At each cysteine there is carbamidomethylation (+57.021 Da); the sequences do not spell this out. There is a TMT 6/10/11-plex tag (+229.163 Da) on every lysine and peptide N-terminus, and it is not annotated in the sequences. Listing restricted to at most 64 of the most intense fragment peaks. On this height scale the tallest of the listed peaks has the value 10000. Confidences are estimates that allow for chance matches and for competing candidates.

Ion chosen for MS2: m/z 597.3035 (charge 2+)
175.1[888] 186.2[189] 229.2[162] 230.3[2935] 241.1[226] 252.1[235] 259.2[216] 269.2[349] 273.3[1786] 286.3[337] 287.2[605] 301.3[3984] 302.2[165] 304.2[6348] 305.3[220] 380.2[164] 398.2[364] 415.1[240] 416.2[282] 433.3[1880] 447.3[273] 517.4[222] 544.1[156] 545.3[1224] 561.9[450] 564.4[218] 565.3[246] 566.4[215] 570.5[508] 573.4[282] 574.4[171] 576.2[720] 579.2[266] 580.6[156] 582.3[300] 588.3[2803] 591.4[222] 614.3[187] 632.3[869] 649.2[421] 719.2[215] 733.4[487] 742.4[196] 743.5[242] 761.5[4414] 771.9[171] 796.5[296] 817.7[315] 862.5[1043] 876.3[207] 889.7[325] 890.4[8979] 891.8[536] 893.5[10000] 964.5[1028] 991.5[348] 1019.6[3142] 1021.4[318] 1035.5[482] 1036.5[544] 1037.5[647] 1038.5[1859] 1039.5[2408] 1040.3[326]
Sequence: APFSEEER (99%)
Modified residues: only the fixed ones; Molecular formula: C49[13C]4H81N12[15N]O18; Precursor mass error: -0.2 ppm; Matched intensity: 74%; Backbone bonds with an ion: 6 of 7; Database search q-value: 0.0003; Source protein: U3 small nucleolar RNA-associated protein 12 (PAPYR_6107, A0ABQ8UIC0); Protein positions: 236-243; Protein's organism: Paratrimastix pyriformis; Neutral mass: 1192.592 Da
Ion assignments: y1 175.1; a1 273.3; y2-H2O 286.3; y2-NH3 287.2; b1 301.3; y2 304.2; b2 398.2; y3-H2O 415.1; y3-NH3 416.2; y3 433.3; y7(2+) 447.3; a3 517.4; b3 or y4-NH3 545.3; p-H2O(2+) 588.3; y5-NH3 or b4 632.3; y5 649.2; a5 733.4; b5-H2O 743.5; b5 761.5; y6 796.5; a6 862.5; b6 890.4; y7 893.5; a7 991.5; b7 1019.6

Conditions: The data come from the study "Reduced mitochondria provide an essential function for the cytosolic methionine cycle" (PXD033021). Material from Paratrimastix pyriformis was analysed. The sample: material: cells; tmt channels: differential centrifugation subcellular fractions (LOPIT). Enzymatic digestion was performed using trypsin. The peptide ions were fragmented by CID; the mass spectrometer was Orbitrap Fusion. Fragment m/z values are accurate only to about 0.5.